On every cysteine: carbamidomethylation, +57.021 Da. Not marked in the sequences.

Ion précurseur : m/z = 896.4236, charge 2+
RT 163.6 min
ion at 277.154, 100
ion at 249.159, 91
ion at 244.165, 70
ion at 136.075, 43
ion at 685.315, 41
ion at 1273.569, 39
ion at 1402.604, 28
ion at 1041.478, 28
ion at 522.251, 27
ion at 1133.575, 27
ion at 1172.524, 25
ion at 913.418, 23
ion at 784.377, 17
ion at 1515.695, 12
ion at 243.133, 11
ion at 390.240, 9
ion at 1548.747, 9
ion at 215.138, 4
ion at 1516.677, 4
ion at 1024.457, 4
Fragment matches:
136.075	Imm-Y
215.138	internal LE-CO
243.133	internal LE
249.159	a2
277.154	b2
390.240	b3
522.251	y5
685.315	y6
784.377	y7
913.418	y8
1024.457	y9-NH3
1041.478	y9
1172.524	y10
1273.569	y11
1402.604	y12
1515.695	y13
Best candidate: LYLETMQEVYSNSSK
Match confidence: 99%
Chemical formula: C78H122N18O28S; Monoisotopic mass: 1790.8397 Da; Error: -3.9 ppm; Share of listed intensity explained: 82%; Backbone bonds with an ion: 9 of 14; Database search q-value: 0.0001; Species: Pseudomonas putida; Precursor neutral mass: 1790.833 Da

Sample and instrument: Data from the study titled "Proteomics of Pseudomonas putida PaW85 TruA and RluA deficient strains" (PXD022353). Organism: Pseudomonas putida KT2440. Conditions of this sample: strain: PaW85 (KT2440 isogenic); material: whole cells; genotype: truA deletion; medium: M9 glucose + casamino acids; time: mid-log phase. Protease used: trypsin. MS instrument: LTQ Orbitrap XL.